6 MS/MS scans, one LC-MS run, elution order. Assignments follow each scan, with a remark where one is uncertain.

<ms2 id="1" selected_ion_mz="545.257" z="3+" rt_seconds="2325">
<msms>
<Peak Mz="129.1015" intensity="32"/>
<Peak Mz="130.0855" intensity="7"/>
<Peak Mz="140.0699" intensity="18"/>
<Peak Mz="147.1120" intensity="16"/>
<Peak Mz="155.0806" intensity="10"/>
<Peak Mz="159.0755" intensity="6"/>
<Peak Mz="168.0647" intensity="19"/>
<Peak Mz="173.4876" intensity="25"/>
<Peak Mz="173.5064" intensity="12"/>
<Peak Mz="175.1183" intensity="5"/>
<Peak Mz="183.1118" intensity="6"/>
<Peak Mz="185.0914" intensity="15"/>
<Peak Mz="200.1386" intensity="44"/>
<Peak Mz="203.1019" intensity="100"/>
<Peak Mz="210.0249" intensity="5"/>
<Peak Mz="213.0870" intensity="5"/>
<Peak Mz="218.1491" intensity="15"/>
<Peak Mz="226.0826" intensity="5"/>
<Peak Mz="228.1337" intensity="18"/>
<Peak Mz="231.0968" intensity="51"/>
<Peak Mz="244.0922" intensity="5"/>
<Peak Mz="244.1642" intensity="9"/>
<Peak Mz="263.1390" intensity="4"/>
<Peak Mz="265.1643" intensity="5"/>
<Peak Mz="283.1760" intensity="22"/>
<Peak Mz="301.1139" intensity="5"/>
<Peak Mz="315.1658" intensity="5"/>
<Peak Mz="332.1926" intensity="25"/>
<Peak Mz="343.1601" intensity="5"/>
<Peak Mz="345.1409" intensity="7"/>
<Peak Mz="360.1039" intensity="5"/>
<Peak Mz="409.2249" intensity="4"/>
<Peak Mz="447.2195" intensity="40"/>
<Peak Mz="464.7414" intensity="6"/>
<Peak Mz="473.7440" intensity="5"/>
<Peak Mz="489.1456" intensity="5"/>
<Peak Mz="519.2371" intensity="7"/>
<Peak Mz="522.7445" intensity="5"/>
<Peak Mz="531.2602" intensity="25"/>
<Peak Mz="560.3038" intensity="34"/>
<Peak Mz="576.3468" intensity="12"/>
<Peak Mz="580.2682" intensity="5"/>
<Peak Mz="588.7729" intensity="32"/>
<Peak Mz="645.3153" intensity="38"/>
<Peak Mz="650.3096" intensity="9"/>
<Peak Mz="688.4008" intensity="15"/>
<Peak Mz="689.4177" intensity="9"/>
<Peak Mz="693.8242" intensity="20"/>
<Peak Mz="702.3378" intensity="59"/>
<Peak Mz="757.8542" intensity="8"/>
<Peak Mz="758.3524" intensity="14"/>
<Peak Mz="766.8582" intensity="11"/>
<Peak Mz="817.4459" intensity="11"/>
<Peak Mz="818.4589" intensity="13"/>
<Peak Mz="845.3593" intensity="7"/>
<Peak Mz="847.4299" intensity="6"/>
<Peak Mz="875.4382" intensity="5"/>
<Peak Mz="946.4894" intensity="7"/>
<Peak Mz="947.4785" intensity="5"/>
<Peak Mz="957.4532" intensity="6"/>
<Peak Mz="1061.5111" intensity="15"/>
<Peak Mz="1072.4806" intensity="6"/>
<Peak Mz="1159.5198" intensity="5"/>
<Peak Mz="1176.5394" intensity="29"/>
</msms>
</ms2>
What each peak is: 203.10 [a2], 702.34 [y12++], 231.10 [b2], 200.14 [y2-H2O], 447.22 [y4], 645.32 [y11++], 560.30 [y5], 129.10 [y1-H2O], 588.77 [y10++], 1176.54 [y10], 332.19 [y3], 531.26 [y9++], 693.82 [y12-NH3++], 228.13 [int. NL], 147.11 [y1], 1061.51 [y9], 218.15 [y2], 688.40 [y6], 758.35 [y13-NH3++], 817.45 [y7], 766.86 [y13++], 757.85 [y13-H2O++], 130.09 [y1-NH3], 946.49 [y8], 345.14 [b3], 464.74 [y8-H2O++], 489.15 [int. DDEE], 360.10 [int. DDE], 226.08 [int. EN-H2O], 244.09 [int. EN], 473.74 [y8++], 213.09 [b2-H2O], 315.17 [y3-NH3], 343.16 [int. NLD], 1159.52 [y10-NH3], 522.74 [y9-NH3++], 301.11 [int. N[Deamidated]NA], 409.22 [y7++]
Top candidate: TENLDDEEKLN[Deamidated]NAK [95%]

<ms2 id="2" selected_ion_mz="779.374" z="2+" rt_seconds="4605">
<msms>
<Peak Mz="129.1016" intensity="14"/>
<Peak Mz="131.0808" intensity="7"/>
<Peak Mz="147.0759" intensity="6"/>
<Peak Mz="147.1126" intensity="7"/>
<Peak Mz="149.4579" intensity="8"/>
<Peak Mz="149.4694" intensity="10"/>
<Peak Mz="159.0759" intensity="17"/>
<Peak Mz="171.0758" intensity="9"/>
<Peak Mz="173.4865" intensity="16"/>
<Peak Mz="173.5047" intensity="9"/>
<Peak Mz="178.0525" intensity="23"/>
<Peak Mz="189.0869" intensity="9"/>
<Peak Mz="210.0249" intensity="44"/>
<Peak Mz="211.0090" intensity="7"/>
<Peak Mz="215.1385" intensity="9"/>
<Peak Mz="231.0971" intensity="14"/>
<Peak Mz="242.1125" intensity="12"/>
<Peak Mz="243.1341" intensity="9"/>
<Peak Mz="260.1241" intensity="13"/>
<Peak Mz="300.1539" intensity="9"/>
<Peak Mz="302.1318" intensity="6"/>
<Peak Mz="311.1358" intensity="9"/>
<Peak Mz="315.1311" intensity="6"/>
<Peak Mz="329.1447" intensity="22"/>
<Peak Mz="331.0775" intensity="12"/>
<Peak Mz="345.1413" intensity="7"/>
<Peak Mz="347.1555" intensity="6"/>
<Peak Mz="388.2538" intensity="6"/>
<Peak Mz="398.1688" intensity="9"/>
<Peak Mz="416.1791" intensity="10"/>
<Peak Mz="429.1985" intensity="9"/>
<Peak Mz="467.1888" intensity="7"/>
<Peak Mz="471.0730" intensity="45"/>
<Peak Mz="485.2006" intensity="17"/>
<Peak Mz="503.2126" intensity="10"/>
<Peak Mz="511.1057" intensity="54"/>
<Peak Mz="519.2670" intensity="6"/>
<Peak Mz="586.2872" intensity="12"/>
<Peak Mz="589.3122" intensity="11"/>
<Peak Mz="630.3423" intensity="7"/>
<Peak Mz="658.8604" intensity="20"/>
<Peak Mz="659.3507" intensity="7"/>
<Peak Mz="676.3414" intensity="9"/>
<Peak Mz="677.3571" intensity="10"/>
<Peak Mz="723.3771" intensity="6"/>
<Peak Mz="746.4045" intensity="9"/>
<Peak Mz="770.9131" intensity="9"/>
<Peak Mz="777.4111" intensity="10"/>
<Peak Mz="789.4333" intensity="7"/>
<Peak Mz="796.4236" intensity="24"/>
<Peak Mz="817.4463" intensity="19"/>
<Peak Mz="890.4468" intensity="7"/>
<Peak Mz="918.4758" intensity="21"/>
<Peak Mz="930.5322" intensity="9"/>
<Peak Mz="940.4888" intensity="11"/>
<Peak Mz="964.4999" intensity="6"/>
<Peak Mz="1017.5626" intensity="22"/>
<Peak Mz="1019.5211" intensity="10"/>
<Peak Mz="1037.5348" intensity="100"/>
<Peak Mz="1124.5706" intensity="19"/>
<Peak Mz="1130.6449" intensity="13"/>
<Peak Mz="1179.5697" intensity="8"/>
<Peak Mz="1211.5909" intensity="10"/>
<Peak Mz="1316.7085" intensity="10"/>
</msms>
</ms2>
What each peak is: 1037.53 [y10], 796.42 [y7], 329.14 [b4-H2O], 1124.57 [y11], 159.08 [b2], 231.10 [y2-H2O], 260.12 [b3], 586.29 [y5], 242.11 [b3-H2O], 940.49 [y9], 589.31 [int. PGSPLH], 1019.52 [y10-H2O], 416.18 [b5-H2O], 503.21 [b6-H2O], 1211.59 [y12], 131.08 [a2], 519.27 [y10++], 347.16 [b4]
Top candidate: SATSSSPGSPLHSLET [95%]

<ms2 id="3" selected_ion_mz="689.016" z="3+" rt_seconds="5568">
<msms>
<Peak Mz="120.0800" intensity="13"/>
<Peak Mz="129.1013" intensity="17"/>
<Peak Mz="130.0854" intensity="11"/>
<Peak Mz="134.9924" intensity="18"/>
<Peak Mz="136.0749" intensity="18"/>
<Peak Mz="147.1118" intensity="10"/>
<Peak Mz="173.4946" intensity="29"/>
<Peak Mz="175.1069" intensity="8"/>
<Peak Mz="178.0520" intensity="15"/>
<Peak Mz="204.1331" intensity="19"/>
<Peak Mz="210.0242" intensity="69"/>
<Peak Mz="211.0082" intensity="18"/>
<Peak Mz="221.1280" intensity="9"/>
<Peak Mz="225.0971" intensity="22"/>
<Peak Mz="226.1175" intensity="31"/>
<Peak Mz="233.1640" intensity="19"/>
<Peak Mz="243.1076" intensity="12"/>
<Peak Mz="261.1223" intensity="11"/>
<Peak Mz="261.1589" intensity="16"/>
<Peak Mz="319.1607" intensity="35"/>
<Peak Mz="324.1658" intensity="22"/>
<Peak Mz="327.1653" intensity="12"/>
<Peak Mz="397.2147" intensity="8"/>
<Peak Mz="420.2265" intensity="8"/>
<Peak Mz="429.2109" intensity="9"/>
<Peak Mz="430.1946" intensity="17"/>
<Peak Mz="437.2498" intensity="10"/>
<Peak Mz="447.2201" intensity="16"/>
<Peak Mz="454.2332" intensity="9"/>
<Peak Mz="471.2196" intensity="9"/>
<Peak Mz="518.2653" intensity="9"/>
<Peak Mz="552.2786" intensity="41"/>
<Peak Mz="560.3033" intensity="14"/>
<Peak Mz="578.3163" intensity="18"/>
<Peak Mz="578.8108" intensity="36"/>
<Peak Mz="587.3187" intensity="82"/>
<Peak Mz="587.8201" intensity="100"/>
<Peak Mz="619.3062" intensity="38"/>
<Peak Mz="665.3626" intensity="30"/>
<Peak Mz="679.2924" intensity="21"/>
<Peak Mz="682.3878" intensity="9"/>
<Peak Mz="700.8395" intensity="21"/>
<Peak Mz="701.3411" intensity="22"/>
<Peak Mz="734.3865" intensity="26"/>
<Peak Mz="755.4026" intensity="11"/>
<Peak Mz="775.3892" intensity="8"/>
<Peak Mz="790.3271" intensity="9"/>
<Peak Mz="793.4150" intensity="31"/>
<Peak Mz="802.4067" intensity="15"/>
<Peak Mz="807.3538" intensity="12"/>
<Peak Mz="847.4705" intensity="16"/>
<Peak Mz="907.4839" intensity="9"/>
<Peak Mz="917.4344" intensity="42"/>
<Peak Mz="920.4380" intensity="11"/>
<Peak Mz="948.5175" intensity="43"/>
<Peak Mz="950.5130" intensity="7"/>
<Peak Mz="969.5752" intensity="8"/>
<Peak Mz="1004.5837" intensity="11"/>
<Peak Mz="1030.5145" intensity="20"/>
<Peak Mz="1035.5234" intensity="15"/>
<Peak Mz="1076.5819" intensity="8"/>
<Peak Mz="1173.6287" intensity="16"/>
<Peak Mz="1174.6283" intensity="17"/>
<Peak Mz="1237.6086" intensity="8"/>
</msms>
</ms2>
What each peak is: 917.43 [y8], 552.28 [b5], 319.16 [y3], 793.42 [b7], 665.36 [b6], 225.10 [b2], 701.34 [y12++ iso1], 324.17 [b3], 700.84 [y12++], 1030.51 [y9], 204.13 [y2], 430.19 [y4-NH3], 129.10 [y1-H2O], 447.22 [y4], 802.41 [y7], 1035.52 [b9], 560.30 [y5], 130.09 [y1-NH3], 147.11 [y1], 437.25 [b4], 471.22 [int. DLQN], 454.23 [b8++], 518.27 [b9++], 429.21 [y4-H2O], 397.21 [b7++]
Top candidate: SHVLDLQNQLDNQIQN[Deamidated]GK [99%]

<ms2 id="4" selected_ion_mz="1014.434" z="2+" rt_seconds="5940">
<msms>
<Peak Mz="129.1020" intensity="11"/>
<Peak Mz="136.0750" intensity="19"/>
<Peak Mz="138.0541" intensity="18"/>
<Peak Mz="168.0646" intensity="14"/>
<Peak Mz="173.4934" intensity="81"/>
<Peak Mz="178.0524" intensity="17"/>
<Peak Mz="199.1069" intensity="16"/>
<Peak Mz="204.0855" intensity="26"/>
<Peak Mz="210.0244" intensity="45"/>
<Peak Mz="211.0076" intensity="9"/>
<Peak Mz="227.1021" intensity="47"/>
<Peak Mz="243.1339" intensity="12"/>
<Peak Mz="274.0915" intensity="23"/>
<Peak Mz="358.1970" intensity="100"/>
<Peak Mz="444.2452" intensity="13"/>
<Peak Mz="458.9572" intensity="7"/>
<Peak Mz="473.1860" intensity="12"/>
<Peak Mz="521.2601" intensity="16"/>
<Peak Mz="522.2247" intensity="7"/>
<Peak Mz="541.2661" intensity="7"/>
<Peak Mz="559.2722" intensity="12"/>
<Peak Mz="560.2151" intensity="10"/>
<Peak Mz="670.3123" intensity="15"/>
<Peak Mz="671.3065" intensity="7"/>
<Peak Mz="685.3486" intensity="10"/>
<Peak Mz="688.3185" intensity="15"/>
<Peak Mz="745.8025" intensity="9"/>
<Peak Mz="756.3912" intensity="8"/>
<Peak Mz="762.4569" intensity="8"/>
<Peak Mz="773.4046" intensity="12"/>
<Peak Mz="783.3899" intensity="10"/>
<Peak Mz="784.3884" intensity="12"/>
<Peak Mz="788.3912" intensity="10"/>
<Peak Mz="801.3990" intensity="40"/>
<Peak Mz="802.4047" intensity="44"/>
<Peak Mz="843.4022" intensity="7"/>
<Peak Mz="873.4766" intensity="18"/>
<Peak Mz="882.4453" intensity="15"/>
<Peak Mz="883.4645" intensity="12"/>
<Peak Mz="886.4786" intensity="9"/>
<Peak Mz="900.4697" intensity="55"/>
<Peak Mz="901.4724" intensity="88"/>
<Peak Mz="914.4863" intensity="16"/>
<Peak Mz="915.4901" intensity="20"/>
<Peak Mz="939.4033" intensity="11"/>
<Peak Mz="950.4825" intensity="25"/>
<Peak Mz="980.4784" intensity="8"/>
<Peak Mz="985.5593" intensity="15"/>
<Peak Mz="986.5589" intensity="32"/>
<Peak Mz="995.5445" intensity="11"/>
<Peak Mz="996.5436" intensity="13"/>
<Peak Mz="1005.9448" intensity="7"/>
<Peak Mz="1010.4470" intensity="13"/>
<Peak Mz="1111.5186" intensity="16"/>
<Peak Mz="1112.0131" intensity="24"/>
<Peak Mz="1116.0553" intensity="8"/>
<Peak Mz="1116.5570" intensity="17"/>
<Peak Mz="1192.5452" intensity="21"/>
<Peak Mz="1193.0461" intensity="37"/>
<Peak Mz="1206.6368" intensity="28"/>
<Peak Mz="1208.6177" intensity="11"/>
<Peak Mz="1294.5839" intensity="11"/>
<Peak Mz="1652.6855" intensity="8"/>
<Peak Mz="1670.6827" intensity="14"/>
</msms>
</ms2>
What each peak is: 358.20 [y3], 136.08 [Imm-Y], 521.26 [y4], 1010.45 [b9], 243.13 [y2-H2O], 939.40 [b8]
Top candidate: N[Deamidated]NKNHC[Carbamidomethyl]GIASYC[Carbamidomethyl]SYPEI [30%]; else NNKN[Deamidated]HC[Carbamidomethyl]GIASYC[Carbamidomethyl]SYPEI [30%]; else NN[Deamidated]KNHC[Carbamidomethyl]GIASYC[Carbamidomethyl]SYPEI [5%]; else other [35%]
The peaks do not settle the modification site.

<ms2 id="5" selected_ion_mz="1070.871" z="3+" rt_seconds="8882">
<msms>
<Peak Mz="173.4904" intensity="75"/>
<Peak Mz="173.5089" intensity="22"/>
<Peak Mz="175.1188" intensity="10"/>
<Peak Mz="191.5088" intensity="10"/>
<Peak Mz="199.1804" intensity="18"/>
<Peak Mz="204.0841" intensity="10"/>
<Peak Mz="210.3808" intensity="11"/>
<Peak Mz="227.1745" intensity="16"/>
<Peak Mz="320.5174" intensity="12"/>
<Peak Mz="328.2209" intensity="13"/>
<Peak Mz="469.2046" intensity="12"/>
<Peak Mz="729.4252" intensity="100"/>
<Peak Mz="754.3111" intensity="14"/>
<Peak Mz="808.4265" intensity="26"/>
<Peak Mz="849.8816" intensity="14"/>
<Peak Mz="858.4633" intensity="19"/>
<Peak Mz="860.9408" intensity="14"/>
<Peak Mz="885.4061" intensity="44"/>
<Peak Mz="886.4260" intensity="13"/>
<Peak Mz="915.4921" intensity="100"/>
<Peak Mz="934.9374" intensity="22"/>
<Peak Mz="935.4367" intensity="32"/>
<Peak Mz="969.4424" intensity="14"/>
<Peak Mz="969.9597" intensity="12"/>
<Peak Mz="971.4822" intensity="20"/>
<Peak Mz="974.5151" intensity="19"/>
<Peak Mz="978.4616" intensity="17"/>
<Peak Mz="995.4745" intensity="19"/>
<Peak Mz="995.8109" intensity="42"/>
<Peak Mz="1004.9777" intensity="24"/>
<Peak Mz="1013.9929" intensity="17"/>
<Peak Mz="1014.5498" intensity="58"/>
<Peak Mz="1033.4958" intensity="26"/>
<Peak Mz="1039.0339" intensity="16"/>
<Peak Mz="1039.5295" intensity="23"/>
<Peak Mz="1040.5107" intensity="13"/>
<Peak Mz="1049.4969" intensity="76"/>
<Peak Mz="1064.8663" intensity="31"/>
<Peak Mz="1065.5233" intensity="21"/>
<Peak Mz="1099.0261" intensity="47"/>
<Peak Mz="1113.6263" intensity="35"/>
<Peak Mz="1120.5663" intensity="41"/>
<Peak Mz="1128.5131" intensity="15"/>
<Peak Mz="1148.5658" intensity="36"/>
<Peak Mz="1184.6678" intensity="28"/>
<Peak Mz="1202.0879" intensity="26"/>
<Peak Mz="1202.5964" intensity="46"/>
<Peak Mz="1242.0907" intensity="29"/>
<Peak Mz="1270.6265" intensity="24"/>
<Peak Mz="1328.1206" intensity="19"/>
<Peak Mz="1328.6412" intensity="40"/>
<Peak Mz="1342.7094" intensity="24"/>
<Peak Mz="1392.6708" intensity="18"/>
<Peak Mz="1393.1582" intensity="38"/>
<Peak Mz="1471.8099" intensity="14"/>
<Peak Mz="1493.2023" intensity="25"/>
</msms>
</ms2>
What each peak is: 915.49 [y9], 729.43 [y7], 1049.50 [b20++], 1014.55 [y10], 1099.03 [b21++], 1202.60 [y24++ iso1], 885.41 [b16++], 995.81 [y29+++ iso1], 1120.57 [y23++], 1148.57 [b22++], 1113.63 [y11], 935.44 [b17++ iso1], 1064.87 [p-H2O+++], 1184.67 [y12], 1202.09 [y24++], 808.43 [b7], 1270.63 [y25++], 1004.98 [b19-H2O++], 1342.71 [y14], 1039.53 [y22++ iso1], 934.94 [b17++], 971.48 [b8], 974.52 [y21++], 995.47 [y29+++], 1328.12 [y26++], 858.46 [y8], 1392.67 [y27++], 199.18 [a2], 978.46 [b18++], 1039.03 [y22++], 227.17 [b2], 849.88 [b15++], 860.94 [y18++], 969.44 [b18-H2O++], 328.22 [b3], 175.12 [y1]
Top candidate: ILTVEDHYYEGGIGEAVSAAVVGEPGVTVTR, carrying a sodium ion in place of a proton (+21.982 Da) at an undetermined site [90%]

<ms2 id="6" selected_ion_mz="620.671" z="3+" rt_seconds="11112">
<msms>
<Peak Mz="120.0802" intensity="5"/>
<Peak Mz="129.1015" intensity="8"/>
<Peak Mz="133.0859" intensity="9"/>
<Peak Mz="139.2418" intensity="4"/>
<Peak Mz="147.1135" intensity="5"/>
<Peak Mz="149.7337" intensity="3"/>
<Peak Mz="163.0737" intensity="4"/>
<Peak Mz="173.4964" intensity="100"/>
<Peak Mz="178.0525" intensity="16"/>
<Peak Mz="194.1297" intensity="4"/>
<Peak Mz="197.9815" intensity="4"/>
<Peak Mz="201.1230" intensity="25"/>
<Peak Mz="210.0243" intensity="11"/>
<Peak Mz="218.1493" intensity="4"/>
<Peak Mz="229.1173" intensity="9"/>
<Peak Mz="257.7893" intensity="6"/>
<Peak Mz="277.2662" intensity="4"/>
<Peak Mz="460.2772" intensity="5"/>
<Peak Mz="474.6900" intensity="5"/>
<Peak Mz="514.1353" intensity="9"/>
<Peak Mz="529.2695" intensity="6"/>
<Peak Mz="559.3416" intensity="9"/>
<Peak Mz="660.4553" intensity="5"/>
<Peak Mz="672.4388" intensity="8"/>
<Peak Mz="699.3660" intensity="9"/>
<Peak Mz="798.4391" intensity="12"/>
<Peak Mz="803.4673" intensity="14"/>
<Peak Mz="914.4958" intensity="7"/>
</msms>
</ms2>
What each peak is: 201.12 [a2], 803.47 [y7], 798.44 [b7], 229.12 [b2], 559.34 [y5], 699.37 [b6], 672.44 [y6], 129.10 [y1-H2O], 914.50 [y8-NH3], 529.27 [b9++], 460.28 [y4], 147.11 [y1], 218.15 [y2]
Top candidate: N[Deamidated]LVNKEVMQMLVELAK [95%]

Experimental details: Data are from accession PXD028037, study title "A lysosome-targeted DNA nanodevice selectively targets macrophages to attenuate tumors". Species sampled: Mus musculus. The study asks why tumor-associated macrophages cross-present antigens poorly, linking this to hyperactive lysosomal cysteine protease activity, and tests a lysosome-targeted DNA nanodevice (E64-DNA) that inhibits these proteases in mouse tumor models. Proteomics compared whole-cell lysates of M1 and M2 bone marrow-derived macrophages and sorted M1-like and M2-like tumor-associated macrophages. Cells lysed in 4% sodium deoxycholate, reduced with DTT, alkylated with iodoacetamide, trypsin digested overnight, SDC removed by TFA precipitation, desalted on Oasis HLB µElution plate; LC-MS/MS on Orbitrap Fusion Lumos. Protein digestion was performed with trypsin. Fragmentation was carried out by HCD, with Orbitrap Fusion Lumos as the instrument.